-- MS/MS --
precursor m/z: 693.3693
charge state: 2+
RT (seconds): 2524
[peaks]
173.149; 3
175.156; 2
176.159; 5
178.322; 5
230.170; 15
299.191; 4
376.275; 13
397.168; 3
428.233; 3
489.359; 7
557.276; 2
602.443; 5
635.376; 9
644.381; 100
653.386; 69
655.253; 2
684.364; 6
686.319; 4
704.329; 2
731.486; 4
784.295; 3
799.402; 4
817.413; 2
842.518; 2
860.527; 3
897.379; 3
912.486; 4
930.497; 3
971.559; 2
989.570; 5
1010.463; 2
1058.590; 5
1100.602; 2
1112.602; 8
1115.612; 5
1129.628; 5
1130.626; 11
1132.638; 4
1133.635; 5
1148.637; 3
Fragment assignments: 376.275 is y1, 489.359 is y2, 602.443 is y3, 731.486 is y4, 860.527 is y5, 989.570 is y6, 397.168 is b1, 655.253 is b3, 784.295 is b4, 897.379 is b5, 1010.463 is b6, 842.518 is y5-18, 971.559 is y6-18, 428.233 is b2-98, 557.276 is b3-98, 686.319 is b4-98, 799.402 is b5-98, 912.486 is b6-98, 644.381 is precursor-98^2, 684.364 is precursor-18^2, 230.170 is whole tag
Proposed sequence: [TMT6plex]-S[Phospho]EEEIIK[TMT6plex]
Posterior probability: 99%
PTMs: a TMT 6/10/11-plex tag on the N-terminus, phosphorylation on S1 and a TMT 6/10/11-plex tag on K7
Formula: C52[13C]8H103N10[15N]2O22P
Error: -1.2 ppm
From protein: Astrocytic phosphoprotein PEA-15 (Pea15, Q62048)
Taxon: Mus musculus
Neutral mass: 1384.724 Da
Cleavage: one end was not made by the enzyme
Residues the ladder does not order: none

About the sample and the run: Organism(s): Mus musculus. Recorded for this sample: strain: C57BL/6J; material: quadriceps muscle; extract: TiO2 phosphopeptide enrichment (acetyl-lysine flow-through); sex: female; mixed groups: young, aged, aged + Corylin, pooled reference. Peptides were produced with trypsin as the protease. The mass spectrometer used for acquisition was Orbitrap Fusion Lumos.